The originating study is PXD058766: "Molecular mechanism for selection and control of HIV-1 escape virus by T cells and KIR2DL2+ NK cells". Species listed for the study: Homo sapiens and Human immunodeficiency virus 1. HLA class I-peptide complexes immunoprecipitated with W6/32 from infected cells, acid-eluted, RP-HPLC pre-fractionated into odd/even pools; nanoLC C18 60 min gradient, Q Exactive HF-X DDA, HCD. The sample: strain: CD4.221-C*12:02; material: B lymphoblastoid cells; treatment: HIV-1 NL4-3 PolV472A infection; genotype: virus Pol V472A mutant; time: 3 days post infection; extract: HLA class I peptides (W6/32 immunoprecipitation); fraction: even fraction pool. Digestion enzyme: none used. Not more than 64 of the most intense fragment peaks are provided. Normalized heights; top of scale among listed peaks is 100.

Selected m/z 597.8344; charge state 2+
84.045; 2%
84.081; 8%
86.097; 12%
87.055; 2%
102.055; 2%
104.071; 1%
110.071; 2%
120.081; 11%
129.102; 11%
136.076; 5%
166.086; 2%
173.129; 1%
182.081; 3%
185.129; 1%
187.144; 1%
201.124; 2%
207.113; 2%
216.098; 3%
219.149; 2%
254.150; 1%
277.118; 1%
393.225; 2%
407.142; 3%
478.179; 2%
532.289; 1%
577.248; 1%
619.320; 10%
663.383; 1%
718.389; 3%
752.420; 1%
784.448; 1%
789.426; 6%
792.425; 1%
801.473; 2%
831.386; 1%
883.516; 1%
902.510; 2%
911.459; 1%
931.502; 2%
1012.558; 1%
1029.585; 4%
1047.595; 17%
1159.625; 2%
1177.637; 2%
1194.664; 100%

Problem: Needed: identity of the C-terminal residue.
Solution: Phenylalanine, written F.

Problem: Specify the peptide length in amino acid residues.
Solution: It contains 9 residues.

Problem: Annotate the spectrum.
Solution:
1194.66 → precursor
1047.60 → y8
86.10 → Imm-L/I
120.08 → Imm-F
1029.59 → b8
931.50 → y7-NH3
166.09 → y1
84.05 → Imm-E-H2O
102.06 → Imm-E
219.15 → a2
801.47 → b6
663.38 → y5
1012.56 → b8-NH3
784.45 → b6-NH3
883.52 → b7-NH3
277.12 → y2-H2O
792.43 → y6
532.29 → b4

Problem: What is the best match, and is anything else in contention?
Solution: FVRELRVEF
Probability: 0.99
Next best: none

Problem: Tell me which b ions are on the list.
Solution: b4, b6 and b8.

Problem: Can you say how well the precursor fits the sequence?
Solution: From the calculated m/z, 597.8351, an error of -1.2 ppm follows.

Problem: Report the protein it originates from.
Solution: F-box only protein 33 (FBXO33, Q7Z6M2, Homo sapiens), residues 135 to 143.

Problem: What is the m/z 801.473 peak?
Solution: The m/z 801.473 peak is b6, meaning the first 6 residues (FVRELR), charge 1+.